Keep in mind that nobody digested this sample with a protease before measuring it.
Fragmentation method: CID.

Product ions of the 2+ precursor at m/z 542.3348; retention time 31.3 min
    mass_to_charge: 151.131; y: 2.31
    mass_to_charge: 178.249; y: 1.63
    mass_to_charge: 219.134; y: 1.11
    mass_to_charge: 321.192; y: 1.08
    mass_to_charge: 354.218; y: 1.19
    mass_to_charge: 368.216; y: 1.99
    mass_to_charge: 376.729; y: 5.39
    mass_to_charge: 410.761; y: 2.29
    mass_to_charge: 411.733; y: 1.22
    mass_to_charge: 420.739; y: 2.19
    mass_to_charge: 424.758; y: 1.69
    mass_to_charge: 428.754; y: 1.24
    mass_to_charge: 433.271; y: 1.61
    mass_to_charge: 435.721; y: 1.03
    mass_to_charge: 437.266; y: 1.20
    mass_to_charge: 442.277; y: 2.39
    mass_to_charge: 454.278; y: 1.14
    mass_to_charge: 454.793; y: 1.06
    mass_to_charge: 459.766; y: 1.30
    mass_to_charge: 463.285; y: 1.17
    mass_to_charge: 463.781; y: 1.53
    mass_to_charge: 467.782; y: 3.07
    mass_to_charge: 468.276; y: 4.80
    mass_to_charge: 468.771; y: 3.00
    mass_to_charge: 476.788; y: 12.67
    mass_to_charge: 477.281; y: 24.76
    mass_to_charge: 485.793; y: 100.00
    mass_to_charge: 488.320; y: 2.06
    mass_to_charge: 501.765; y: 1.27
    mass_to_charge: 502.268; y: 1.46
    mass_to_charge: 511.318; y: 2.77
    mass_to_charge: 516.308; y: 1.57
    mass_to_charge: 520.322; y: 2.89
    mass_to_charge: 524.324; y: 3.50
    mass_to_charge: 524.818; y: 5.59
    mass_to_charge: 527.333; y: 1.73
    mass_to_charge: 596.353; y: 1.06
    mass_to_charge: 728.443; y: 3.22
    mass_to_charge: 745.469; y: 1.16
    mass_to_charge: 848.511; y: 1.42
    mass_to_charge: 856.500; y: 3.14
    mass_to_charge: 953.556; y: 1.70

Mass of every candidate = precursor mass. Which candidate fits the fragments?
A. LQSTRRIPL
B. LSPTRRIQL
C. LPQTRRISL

Answer: C
The counts of b and y ions that match are 2 for A, 3 for B and 9 for C.

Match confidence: 0.99
Annotation: 485.793 [y8++] | 477.281 [y8-NH3++] | 476.788 [b8++] | 376.729 [b6++] | 468.276 [b8-NH3++] | 728.443 [y6-NH3+] | 856.500 [y7-NH3+] | 467.782 [b8-H2O++] | 488.320 [y4+] | 368.216 [b6-NH3++] | 953.556 [y8-NH3+] | 424.758 [b7-NH3++] | 433.271 [b7++] | 848.511 [b7-NH3+] | 428.754 [y7-NH3++] | 437.266 [y7++] | 745.469 [y6+] | 219.134 [y2+] | 321.192 [b3-H2O+] | 596.353 [b5+]